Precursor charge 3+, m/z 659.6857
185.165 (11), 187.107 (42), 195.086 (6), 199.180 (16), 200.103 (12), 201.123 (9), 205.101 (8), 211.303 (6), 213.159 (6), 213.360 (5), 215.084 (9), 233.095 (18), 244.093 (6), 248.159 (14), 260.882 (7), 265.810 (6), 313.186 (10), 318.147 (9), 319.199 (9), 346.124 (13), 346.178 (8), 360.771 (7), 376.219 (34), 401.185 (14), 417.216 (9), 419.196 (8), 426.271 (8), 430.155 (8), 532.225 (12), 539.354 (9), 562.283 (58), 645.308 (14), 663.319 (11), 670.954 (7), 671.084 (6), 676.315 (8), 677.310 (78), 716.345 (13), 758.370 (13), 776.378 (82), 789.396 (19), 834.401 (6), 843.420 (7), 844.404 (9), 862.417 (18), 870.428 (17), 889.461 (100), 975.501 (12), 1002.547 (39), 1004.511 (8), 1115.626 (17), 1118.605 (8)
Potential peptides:
1) SVMTMLAQLIIVDGEGATK (prob. 0.99)
Mods: none
Precursor error: +1.5 ppm
Intensity explained: 80%
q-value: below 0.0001
From protein: Arginine biosynthesis bifunctional protein ArgJ (argJ, P59611)
Protein positions: 263-281
Organism: Chlorobaculum tepidum
Observed mass: 1976.035 Da
Peak labels:
185.165 11 internal-IV-CO
187.107 42 b2
195.086 6 unknown
199.180 16 unknown
200.103 12 internal-AQ
201.123 9 unknown
205.101 8 internal-MT-CO
211.303 6 unknown
213.159 6 internal-IV
213.360 5 unknown
215.084 9 internal-MT-H2O
233.095 18 internal-MT
244.093 6 internal-GEG
248.159 14 y2
260.882 7 unknown
265.810 6 unknown
313.186 10 internal-LAQ
318.147 9 b3
319.199 9 y3
346.124 13 unknown
346.178 8 internal-TML
360.771 7 unknown
376.219 34 y4
401.185 14 b4-H2O
417.216 9 internal-TMLA
419.196 8 b4
426.271 8 internal-LAQL
430.155 8 unknown
532.225 12 b5-H2O
539.354 9 unknown
562.283 58 y6
645.308 14 b6-H2O
663.319 11 b6
670.954 7 unknown
671.084 6 unknown
676.315 8 unknown
677.310 78 y7
716.345 13 b7-H2O
758.370 13 y8-H2O
776.378 82 y8
789.396 19 unknown
834.401 6 unknown
843.420 7 unknown
844.404 9 b8-H2O
862.417 18 b8
870.428 17 unknown
889.461 100 y9
975.501 12 b9
1002.547 39 y10
1004.511 8 unknown
1115.626 17 y11
1118.605 8 unknown

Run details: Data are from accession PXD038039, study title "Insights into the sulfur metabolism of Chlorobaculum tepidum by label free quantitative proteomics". The sample derives from Chlorobaculum tepidum TLS. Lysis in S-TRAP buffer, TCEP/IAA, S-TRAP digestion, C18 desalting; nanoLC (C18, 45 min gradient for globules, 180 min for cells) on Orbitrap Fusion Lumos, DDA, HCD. Conditions of this sample: material: whole cell lysate; time: 20 hours post incubation. Proteolysis: trypsin. Fragmentation was done with HCD.